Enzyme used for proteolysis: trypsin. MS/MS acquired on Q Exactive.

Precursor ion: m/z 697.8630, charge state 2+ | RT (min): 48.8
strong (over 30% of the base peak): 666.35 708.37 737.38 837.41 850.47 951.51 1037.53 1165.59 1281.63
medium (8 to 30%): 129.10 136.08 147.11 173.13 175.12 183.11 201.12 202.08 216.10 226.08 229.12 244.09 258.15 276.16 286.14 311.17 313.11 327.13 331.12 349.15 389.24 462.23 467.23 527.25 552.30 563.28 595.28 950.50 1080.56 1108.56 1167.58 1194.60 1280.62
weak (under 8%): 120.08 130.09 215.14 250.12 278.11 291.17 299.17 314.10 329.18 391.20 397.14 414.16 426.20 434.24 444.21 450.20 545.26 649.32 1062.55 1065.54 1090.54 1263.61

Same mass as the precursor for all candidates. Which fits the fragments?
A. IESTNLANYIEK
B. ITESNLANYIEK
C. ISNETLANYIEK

Answer: C
Matched b and y fragment ions: 10 for A, 10 for B and 14 for C.

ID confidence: very high, 99%
Explained peaks:
y1	147.11
y2	276.16
y3	389.24
y4	552.30
y5	666.35
y6	737.38
y7	850.47
y8	951.51
y9	1080.56
y10	1194.60
y11	1281.63
b2	201.12
b4	444.21
b5	545.26
y1-H2O	129.10
y1-NH3	130.09
y2-H2O	258.15
y5-NH3	649.32
y9-H2O	1062.55
y11-H2O	1263.61
b2-H2O	183.11
b4-H2O	426.20
b5-H2O	527.25
a2	173.13
internal SN	202.08
internal TL	215.14
internal NE-CO	216.10
internal NE-H2O	226.08
internal NE	244.09
internal NY-CO	250.12
internal NY	278.11
internal LAN	299.17
internal SNE-H2O	313.11
internal SNE	331.12
internal ANY	349.15
internal NYI	391.20
internal LANY	462.23
Y immonium	136.08